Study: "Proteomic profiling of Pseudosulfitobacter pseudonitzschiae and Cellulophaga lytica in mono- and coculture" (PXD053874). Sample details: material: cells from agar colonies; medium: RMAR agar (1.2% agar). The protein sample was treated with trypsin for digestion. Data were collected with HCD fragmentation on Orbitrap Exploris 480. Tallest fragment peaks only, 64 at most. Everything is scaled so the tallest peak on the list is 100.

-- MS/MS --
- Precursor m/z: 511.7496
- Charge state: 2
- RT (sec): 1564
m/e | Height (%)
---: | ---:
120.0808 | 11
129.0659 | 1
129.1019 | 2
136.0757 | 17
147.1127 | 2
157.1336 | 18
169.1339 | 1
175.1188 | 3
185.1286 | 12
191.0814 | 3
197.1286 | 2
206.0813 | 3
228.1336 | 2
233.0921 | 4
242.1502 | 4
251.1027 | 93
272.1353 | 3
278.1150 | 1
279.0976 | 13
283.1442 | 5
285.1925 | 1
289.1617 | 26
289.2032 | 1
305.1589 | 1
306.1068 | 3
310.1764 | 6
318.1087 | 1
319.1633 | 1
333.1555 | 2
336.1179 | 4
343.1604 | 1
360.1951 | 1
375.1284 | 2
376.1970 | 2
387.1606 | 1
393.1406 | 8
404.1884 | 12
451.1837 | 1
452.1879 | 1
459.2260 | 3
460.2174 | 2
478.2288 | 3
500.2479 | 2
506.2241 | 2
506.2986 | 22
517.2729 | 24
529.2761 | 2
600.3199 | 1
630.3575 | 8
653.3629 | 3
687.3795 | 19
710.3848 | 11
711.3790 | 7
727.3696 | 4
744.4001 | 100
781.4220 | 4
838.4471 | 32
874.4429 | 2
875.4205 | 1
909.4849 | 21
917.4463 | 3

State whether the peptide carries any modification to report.
No.

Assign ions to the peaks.
175.12 is y1 +R, 289.16 is y2 +N, 404.19 is y3 +D, 517.27 is y4 +L, 630.36 is y5 +L, 687.38 is y6 +G, 744.40 is y7 +G, 279.10 is b2 +DY, 336.12 is b3 +G, 393.14 is b4 +G, 506.22 is b5 +L, 272.14 is y2-NH3, 387.16 is y3-NH3, 500.25 is y4-NH3, 727.37 is y7-NH3, 318.11 is b3-H2O, 375.13 is b4-H2O, 251.10 is a2, 478.23 is a5, 228.13 is GGL internal, 278.12 is YGG internal, 343.16 is LDN internal, 136.08 is Y immonium

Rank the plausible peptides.
DYGGLLDNR - 99%
Probably mixed in: IAGAGFPVYK (2+), giving 147.11 is y1, 185.13 is b2, 242.15 is b3, 310.18 is y2, 506.30 is y4, 653.36 is y5, 710.38 is y6, 781.42 is y7, 838.45 is y8, 909.48 is y9